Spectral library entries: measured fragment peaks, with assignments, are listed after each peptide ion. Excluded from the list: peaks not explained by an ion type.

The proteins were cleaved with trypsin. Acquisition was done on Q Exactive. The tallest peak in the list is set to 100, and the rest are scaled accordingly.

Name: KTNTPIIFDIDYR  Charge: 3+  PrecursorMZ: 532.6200
> (120.081) 85 = immonium F
> (136.076) 46 = immonium Y
> (158.093) 16 = y1-NH3
> (175.119) 39 = y1
> (183.149) 11 = internal PI-CO
> (201.124) 24 = internal DI-CO
> (211.145) 13 = internal PI
> (229.119) 6 = internal DI
> (321.157) 7 = y2-NH3
> (338.183) 100 = y2
> (427.232) 13 = b4-H2O
> (445.242) 9 = b4
> (453.211) 14 = y3
> (566.295) 19 = y4
> (627.385) 11 = a6
> (637.368) 8 = b6-H2O
> (655.378) 48 = b6
> (681.322) 40 = y5
> (768.464) 7 = b7
> (828.386) 41 = y6
> (941.474) 8 = y7
Estimated probability: 0.99

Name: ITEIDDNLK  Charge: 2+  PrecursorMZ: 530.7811
> (102.056) 21 = immonium E
> (129.103) 26 = y1-H2O
> (130.086) 16 = y1-NH3
> (147.113) 32 = y1
> (187.145) 100 = a2
> (197.129) 84 = b2-H2O
> (203.103) 35 = internal TE-CO
> (213.088) 11 = internal TE-H2O
> (215.139) 57 = b2
> (231.098) 40 = internal TE
> (260.198) 22 = y2
> (326.170) 25 = b3-H2O
> (345.104) 44 = internal DDN
> (374.240) 42 = y3
> (458.188) 24 = internal IDDN
> (489.268) 48 = y4
> (604.293) 91 = y5
> (717.378) 85 = y6
> (846.425) 82 = y7
> (947.466) 69 = y8
Estimated probability: 0.99